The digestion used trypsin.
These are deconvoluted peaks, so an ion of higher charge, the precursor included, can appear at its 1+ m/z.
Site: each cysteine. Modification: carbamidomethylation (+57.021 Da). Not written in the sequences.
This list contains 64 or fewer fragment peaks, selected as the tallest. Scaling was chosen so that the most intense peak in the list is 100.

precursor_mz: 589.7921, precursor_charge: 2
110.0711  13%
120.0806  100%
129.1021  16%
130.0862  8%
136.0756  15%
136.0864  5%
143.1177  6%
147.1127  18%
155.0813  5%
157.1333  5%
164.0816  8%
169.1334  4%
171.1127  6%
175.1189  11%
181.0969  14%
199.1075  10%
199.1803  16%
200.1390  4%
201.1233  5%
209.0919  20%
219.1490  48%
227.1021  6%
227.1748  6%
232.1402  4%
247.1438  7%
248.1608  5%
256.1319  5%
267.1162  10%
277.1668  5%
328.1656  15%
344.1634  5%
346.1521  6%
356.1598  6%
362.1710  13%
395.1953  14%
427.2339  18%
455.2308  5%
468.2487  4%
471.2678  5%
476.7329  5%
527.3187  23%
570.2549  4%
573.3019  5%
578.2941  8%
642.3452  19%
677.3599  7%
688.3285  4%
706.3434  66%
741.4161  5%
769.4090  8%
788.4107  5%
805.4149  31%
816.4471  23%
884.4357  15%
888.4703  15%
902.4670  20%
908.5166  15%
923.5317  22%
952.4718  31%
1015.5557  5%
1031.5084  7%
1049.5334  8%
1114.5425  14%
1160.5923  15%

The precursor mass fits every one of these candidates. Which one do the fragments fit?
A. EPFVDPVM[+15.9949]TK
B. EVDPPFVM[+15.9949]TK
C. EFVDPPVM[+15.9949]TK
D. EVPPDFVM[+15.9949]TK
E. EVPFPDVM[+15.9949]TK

A, which is EPFVDPVM[+15.9949]TK. Matched b and y ions stand at 8 for A, 4 for B, 5 for C, 4 for D and 5 for E.

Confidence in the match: confident
Peak identities: 120.0806 (immonium F) | 129.1021 (y1-18) | 130.0862 (y1-17) | 147.1127 (y1) | 199.1075 (a2) | 209.0919 (b2-18) | 219.1490 (internal FV-28) | 227.1021 (b2) | 247.1438 (internal FV) | 248.1608 (y2) | 344.1634 (internal PVM[+15.9949]) | 356.1598 (b3-18) | 362.1710 (internal FVD) | 395.1953 (y3) | 455.2308 (b4-18) | 527.3187 (y5-64) | 570.2549 (b5-18) | 573.3019 (y5-18) | 642.3452 (y6-64) | 688.3285 (y6-18) | 706.3434 (y6) | 741.4161 (y7-64) | 805.4149 (y7) | 952.4718 (y8) | 1049.5334 (y9)